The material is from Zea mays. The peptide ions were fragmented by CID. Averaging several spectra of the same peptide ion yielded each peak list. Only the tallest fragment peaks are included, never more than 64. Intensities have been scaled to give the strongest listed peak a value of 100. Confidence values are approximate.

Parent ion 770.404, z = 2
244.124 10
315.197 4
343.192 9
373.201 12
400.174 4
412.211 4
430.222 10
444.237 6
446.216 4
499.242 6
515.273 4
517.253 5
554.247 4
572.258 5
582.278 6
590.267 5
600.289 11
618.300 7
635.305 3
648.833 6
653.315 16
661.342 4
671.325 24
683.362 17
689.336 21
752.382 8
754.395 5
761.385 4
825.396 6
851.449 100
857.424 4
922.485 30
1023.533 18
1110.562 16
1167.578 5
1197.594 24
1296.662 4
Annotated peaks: 373.201 [y3] | 444.237 [y4] | 515.273 [y5] | 683.362 [y7] | 754.395 [y8] | 851.449 [y9] | 922.485 [y10] | 1023.533 [y11] | 1110.562 [y12] | 1197.594 [y13] | 1296.662 [y14] | 648.833 [y14^2] | 244.124 [b3] | 343.192 [b4] | 430.222 [b5] | 517.253 [b6] | 618.300 [b7] | 689.336 [b8] | 857.424 [b10] | 1167.578 [b14] | 412.211 [b5-H2O] | 499.242 [b6-H2O] | 600.289 [b7-H2O] | 671.325 [b8-H2O] | 315.197 [a4] | 661.342 [a8] | 761.385 [prec-H2O^2]
Best candidate: SGVVSSTAPAPAAAPEK (high)
Elemental formula: C66H110N18O24
Explained intensity: 86%
Order not fixed by the main ion series: S1-V3, P11-A12, P15-K17